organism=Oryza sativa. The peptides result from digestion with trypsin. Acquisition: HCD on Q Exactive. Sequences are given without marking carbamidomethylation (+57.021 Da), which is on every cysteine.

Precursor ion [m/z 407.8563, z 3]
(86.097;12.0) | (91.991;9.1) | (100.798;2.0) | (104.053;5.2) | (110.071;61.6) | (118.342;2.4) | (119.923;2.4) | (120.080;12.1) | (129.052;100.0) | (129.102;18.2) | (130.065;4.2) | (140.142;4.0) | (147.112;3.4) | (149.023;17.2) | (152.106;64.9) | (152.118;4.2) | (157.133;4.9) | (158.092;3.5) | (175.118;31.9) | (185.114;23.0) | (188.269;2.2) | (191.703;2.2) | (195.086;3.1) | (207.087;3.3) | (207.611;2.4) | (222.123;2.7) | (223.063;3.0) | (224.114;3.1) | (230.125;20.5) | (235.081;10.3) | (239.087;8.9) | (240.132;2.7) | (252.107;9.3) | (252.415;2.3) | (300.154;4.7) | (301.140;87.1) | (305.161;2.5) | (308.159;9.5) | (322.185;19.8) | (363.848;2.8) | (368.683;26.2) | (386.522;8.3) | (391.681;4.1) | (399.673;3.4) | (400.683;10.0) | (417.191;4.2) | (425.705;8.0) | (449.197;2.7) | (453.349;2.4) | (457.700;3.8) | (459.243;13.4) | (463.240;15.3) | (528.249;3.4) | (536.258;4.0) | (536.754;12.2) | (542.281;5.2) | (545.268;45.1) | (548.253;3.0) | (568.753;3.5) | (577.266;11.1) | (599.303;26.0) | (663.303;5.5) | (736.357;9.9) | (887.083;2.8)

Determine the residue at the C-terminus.
That is arginine (R).

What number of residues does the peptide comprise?
It has 9 residues.

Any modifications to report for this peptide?
Yes, the peptide bears cyclisation to pyroglutamate on the N-terminus, crotonylation on K2 and oxidation on M6.

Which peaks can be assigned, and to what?
175.118 -> y1, 322.185 -> y2, 459.243 -> y3, 230.125 -> y3²⁺, 663.303 -> y5, 400.683 -> y6²⁺, 457.700 -> y7²⁺, 308.159 -> b2, 158.092 -> y1-NH3, 305.161 -> y2-NH3, 542.281 -> y4-CH4SO, 599.303 -> y5-CH4SO, 736.357 -> y6-CH4SO, 368.683 -> y6-CH4SO²⁺, 425.705 -> y7-CH4SO²⁺, 386.522 -> precursor-CH4SO³⁺, 104.053 -> Imm-M, 110.071 -> Imm-H, 120.080 -> Imm-F

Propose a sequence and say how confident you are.
(pyro)-QK(cr)NHGM(ox)HFR
Posterior probability: 99%

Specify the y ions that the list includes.
y1, y2, y3, y5, y6 and y7.

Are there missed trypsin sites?
The peptide contains none.